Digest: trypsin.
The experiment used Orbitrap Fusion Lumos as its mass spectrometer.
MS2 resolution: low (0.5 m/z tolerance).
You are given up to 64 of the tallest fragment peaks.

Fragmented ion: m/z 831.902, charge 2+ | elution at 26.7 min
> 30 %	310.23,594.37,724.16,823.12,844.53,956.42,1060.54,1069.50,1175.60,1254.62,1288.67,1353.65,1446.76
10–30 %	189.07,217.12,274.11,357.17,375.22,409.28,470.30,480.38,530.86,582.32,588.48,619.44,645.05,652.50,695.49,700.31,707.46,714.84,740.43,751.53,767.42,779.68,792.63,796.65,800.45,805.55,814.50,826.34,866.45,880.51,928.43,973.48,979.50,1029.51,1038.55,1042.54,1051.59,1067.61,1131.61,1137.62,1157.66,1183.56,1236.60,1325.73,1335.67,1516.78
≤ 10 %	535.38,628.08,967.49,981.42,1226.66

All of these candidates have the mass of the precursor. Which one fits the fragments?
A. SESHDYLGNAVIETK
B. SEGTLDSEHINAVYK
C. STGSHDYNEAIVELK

Answer B: SEGTLDSEHINAVYK. Ion matches (b and y): 4 for A, 27 for B and 5 for C.

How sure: 99%
Assigned peaks:
a2+	189.07
b2+	217.12
b3+	274.11
y2+	310.23
b4-H2O+	357.17
b4+	375.22
y3+	409.28
b5-H2O+	470.30
y4+	480.38
y9++	530.86
b10++	535.38
y10++	588.48
y5+	594.37
y11++	645.05
y12++	695.49
y6+	707.46
y13++	724.16
precursor-H2O++	823.12
y7+	844.53
a9+	928.43
b9+	956.42
y8+	973.48
y9-H2O+	1042.54
b10-H2O+	1051.59
y9+	1060.54
b10+	1069.50
y10+	1175.60
b11+	1183.56
b12-H2O+	1236.60
b12+	1254.62
y11+	1288.67
b13-H2O+	1335.67
b13+	1353.65
y13+	1446.76
b14+	1516.78